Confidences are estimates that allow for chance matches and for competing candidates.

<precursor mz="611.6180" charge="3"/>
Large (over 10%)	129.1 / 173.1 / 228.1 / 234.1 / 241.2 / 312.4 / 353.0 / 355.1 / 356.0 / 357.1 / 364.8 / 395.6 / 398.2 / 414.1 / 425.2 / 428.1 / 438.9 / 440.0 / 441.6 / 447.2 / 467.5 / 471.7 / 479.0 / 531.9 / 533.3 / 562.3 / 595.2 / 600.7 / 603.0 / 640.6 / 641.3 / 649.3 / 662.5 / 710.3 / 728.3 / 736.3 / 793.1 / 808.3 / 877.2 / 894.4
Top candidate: RAQS(+79.97)TDSLGTSSSLQSK
Estimated confidence: 55%
Close rivals: RAQST(+79.97)DSLGTSSSLQSK (35%)
Protein: Rab GTPase-binding effector protein 1 (Rabep1, O35550) | Species: Rattus norvegicus | Measured neutral mass: 1831.832 Da
Peak assignments (top candidate): 129.1 a(1)+ or y(1)-H2O+, 728.3 b(7)-H3PO4+, 894.4 y(9)+, 649.3 y(6)+, 364.8 b(7)-H3PO4++, 736.3 y(7)+, 425.2 b(4)-H3PO4+, 234.1 y(2)+, 808.3 b(7)-H2O+, 228.1 b(2)+, 562.3 y(5)+

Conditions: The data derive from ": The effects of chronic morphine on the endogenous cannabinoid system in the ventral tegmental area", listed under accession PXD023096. The sample was obtained from Rattus norvegicus. Sample conditions: strain: Sprague Dawley; material: ventral tegmental area tissue; extract: RIPA lysate, SDS-PAGE in-gel trypsin digest. The instrument was Orbitrap Fusion Lumos. Fragment m/z values are accurate only to about 0.5.